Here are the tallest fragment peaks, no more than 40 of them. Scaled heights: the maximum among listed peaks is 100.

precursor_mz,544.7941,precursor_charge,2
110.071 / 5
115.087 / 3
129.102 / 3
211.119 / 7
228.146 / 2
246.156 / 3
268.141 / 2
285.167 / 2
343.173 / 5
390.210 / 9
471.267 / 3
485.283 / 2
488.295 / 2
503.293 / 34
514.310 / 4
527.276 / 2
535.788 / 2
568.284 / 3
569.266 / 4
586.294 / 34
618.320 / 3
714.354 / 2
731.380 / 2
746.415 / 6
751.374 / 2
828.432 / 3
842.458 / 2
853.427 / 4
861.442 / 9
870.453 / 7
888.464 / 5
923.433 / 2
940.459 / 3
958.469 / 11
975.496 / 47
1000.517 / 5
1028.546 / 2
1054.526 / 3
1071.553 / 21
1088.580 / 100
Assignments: 211.119 is b2-NH3, 228.146 is b2, 343.173 is b3, 471.267 is b4, 485.283 is y4-H2O, 503.293 is y4, 535.788 is precursor-H2O(2+), 568.284 is b5-H2O, 569.266 is b5-NH3, 586.294 is b5, 618.320 is y5, 714.354 is b6, 746.415 is y6, 842.458 is a7, 853.427 is b7-NH3, 861.442 is y7, 870.453 is b7, 940.459 is b8-NH3, 1000.517 is y8-NH3, 1088.580 is precursor
Top candidate: ARDKDQRSL [0.99]
Mods: none
Elemental formula: C43H77N17O16
Calculated monoisotopic mass: 1087.5734 Da
Precursor mass error: +0.2 ppm
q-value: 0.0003
Protein match: DCN1-like protein 5 (DCUN1D5, Q9BTE7)
Residues: 149-157
Precursor neutral mass: 1087.574 Da
Residues whose order the peaks leave open: A1-R2, S8-L9

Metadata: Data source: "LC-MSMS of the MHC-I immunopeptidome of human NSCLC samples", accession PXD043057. Derived from Homo sapiens. Sample details: material: lung tumor tissue; clinical group: non-small cell lung carcinoma; extract: MHC class I immunoprecipitation (W6/32), eluted peptides. Sample preparation did not include digestion with a protease. Source instrument: orbitrap.